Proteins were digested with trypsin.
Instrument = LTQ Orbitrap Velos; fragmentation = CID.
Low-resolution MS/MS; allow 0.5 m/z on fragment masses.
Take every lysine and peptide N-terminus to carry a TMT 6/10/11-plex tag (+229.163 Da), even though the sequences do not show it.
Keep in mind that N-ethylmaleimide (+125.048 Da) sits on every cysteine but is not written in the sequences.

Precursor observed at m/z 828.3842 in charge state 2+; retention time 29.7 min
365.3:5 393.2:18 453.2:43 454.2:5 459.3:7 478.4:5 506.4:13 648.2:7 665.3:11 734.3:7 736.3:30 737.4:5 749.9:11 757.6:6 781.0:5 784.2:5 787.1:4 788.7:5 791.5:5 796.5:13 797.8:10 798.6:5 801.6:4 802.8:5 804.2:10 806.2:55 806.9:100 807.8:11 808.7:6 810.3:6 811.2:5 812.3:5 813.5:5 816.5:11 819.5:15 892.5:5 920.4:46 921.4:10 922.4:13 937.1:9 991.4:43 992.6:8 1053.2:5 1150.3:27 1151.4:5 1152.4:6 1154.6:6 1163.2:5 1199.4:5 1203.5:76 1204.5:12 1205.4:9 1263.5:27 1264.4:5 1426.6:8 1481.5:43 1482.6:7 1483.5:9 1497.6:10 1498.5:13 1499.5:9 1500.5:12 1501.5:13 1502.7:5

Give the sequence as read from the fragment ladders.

The uncharged mass of the precursor at m/z 828.3842 (2+) is 1654.754 Da.

y series, reading in from the C-terminus, initial value water plus a proton (19.018):
y 453.2: +434.2 = residues left unassigned
y 665.3: +212.1 = a gap (could be D + P, or L/I + V, in either order)
y 736.3: +71.0 = A
y 922.4: +186.1 = a gap (could be W, or A + D, or E + G, or S + V, in either order)
y 1150.3: +227.9 = C(+125.05)
y 1263.5: +113.2 = L/I
From the last y ion up to MH+: 392.3 = Y with the terminal +229.16

Here is the b series, read from the N-terminus and starting from a proton (1.007):
b1 393.2: +392.2 = Y with the terminal +229.16
b2 506.4: +113.2 = L/I
b3 734.3: +227.9 = C(+125.05)
b4 791.5: +57.2 = G
b5 920.4: +128.9 = E
b6 991.4: +71.0 = A
b8 1203.5: +212.1 = a gap (could be D + P, or L/I + V, in either order)
b10 1481.5: +278.0 = a gap (could be D + Y, or F + M, or M + M(+15.99), in either order)
The last b ion falls 156.3 short of MH+ minus water, which corresponds to R

These singly charged ions give only part of the sequence: YLCGEA(212.1 Da)(278.0 Da)R. L is written for L/I.

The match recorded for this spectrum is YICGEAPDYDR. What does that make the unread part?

212.1: PD, 212.080 by calculation
278.0: YD, 278.090 by calculation
Peptide mass: 1654.750 Da (calculated).

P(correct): 99%
Fragment annotation:
m/z 1203.5: b8+
m/z 920.4: b5+
m/z 453.2: y3+
m/z 1481.5: b10+
m/z 991.4: b6+
m/z 736.3: y6+
m/z 1150.3: y9+
m/z 1263.5: y10+
m/z 393.2: b1+
m/z 819.5: parent-H2O++
m/z 922.4: y8+
m/z 506.4: b2+
m/z 1204.5: b8+ isotope
m/z 665.3: y5+
m/z 921.4: b5+ isotope
m/z 992.6: b6+ isotope
m/z 734.3: b3+
m/z 1482.6: b10+ isotope
m/z 648.2: y5-NH3+
m/z 454.2: y3+ isotope
m/z 478.4: a2+
m/z 892.5: a5+
m/z 791.5: b4+
m/z 737.4: y6+ isotope
m/z 1264.4: y10+ isotope
m/z 1151.4: y9+ isotope
m/z 365.3: a1+